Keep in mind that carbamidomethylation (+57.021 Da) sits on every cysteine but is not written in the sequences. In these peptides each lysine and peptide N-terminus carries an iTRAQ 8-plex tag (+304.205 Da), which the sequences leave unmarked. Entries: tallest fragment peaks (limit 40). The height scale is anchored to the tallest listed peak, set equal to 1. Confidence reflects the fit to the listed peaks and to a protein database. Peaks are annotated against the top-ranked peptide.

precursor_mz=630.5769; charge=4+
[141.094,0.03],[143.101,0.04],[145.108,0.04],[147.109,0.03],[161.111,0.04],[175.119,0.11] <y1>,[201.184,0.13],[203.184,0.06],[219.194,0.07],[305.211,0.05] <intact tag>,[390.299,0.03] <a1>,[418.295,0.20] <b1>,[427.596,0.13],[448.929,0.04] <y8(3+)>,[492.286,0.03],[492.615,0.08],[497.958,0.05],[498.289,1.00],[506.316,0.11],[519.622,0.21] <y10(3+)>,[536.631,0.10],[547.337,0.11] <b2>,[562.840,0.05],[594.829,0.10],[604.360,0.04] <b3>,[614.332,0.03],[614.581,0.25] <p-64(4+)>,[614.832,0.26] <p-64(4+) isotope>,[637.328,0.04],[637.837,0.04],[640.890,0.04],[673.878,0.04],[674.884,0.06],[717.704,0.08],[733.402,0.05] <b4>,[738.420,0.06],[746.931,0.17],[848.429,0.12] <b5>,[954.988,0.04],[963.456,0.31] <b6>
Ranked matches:
* LEGEDDPDRSM(+15.99)KLSFR	99%
PTMs: oxidation on M11
Formula: C93[13C]14H175N29[15N]2O36S
Monoisotopic mass: 2518.2947 Da
Error: -6.4 ppm
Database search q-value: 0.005
Source protein: Chromogranin-A (Chga, P10354)
Residues: 377-392
Precursor neutral mass: 2518.278 Da
Order not fixed by the main ion series: P7-D8, R9-F15

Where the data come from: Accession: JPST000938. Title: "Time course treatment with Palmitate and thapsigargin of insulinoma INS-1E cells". The sample derives from Rattus rattus. Conditions of this sample: material: INS-1E insulinoma cells; strain: INS-1E. The sample was digested using trypsin. These are HCD spectra acquired on LTQ Orbitrap Velos.